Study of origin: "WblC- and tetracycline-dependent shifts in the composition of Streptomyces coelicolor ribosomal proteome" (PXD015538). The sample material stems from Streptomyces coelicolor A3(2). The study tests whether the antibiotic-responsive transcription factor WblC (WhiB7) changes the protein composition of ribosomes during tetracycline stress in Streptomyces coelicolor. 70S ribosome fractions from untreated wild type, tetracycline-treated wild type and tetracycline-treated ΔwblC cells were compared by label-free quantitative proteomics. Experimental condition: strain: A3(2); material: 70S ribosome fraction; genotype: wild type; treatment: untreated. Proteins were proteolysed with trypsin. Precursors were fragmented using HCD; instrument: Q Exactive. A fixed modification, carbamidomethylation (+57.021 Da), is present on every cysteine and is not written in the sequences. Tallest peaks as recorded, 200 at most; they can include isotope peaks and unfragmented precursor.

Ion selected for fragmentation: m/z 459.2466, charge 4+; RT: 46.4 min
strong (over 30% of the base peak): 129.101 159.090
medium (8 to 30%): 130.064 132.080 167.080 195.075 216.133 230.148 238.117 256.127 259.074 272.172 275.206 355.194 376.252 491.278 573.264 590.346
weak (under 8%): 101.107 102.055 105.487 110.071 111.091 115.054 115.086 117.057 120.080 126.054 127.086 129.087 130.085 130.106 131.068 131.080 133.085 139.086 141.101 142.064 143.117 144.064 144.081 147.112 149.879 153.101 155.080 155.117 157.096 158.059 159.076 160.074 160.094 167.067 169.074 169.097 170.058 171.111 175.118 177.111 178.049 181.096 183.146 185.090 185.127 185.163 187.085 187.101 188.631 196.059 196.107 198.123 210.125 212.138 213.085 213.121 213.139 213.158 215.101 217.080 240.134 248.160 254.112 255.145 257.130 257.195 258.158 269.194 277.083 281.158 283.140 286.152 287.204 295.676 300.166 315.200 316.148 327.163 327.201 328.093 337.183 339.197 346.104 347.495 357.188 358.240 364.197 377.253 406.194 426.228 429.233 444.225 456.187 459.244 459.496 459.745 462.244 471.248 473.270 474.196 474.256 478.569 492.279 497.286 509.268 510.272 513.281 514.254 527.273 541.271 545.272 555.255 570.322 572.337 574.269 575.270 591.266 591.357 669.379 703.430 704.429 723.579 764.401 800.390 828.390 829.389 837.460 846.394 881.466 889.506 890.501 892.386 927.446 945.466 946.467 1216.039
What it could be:
  EM(ox)SKVPSAVWIVDTKK, confident, 99%
Explained intensity: 55%
Backbone bonds with an ion: 9 of 15
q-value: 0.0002
Protein match: Small ribosomal subunit protein uS2 (rpsB, O31212)
Residues: 154-169
Peak assignments: 147.11 -> y1, 275.21 -> y2, 376.25 -> y3, 188.63 -> y3^2, 491.28 -> y4, 590.35 -> y5, 295.68 -> y5^2, 703.43 -> y6, 889.51 -> y7, 277.08 -> b2, 846.39 -> b8, 945.47 -> b9, 129.10 -> y1-H2O, 130.09 -> y1-NH3, 257.20 -> y2-H2O, 358.24 -> y3-H2O, 473.27 -> y4-H2O, 474.26 -> y4-NH3, 572.34 -> y5-H2O, 213.09 -> b2-CH4SO, 259.07 -> b2-H2O, 346.10 -> b3-H2O, 474.20 -> b4-H2O, 573.26 -> b5-H2O, 828.39 -> b8-H2O, 881.47 -> b9-CH4SO, 927.45 -> b9-H2O, 102.06 -> a1, 459.24 -> parent^4, 238.12 -> int PSA-H2O, 256.13 -> int PSA, 315.20 -> int SKV, 316.15 -> int VDT, 355.19 -> int VPSA, 357.19 -> int AVW, 429.23 -> int IVDT, 541.27 -> int PSAVW, 101.11 -> K immonium, 159.09 -> W immonium, 130.11 -> y1-H2O iso1, 160.09 -> W immonium iso1, 257.13 -> int PSA iso1, 377.25 -> y3 iso1, 459.50 -> parent^4 iso1, 459.75 -> parent^4 iso2, 492.28 -> y4 iso1, 574.27 -> b5-H2O iso1, 575.27 -> b5-H2O iso2, 704.43 -> y6 iso1, 946.47 -> b9 iso1